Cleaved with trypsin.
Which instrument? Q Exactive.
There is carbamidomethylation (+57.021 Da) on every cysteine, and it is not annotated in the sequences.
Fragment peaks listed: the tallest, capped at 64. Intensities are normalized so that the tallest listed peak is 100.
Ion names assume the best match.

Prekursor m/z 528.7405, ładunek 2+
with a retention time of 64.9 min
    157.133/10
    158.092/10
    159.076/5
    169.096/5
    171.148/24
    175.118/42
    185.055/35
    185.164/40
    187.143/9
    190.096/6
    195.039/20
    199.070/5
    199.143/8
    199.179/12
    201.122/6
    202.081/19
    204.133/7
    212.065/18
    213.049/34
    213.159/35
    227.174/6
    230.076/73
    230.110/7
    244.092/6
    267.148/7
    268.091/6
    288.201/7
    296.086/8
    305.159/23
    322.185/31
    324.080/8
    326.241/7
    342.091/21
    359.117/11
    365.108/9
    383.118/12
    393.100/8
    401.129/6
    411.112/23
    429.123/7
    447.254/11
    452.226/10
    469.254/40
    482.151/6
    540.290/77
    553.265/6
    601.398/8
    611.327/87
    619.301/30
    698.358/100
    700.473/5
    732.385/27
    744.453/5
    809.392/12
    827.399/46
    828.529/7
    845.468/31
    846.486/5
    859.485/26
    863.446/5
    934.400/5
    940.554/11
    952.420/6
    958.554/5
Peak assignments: 175.12 [y(1) +R], 322.19 [y(2) +F], 469.25 [y(3) +F], 540.29 [y(4) +A], 611.33 [y(5) +A], 698.36 [y(6) +S], 827.40 [y(7) +E], 230.08 [b(2) +DN], 359.12 [b(3) +E], 158.09 [y(1)-NH3], 305.16 [y(2)-NH3], 452.23 [y(3)-NH3], 809.39 [y(7)-H2O], 212.07 [b(2)-H2O], 213.05 [b(2)-NH3], 342.09 [b(3)-NH3], 429.12 [b(4)-NH3], 202.08 [a(2)], 159.08 [internal SA], 230.11 [internal SAA], 244.09 [internal NE]
Candidates, best first:
  DNESAAFFR [0.99]
Precursor mass error: -0.7 ppm
Explained intensity: 56%
Precursor neutral mass: 1055.466 Da
Order taken from the database: D1-N2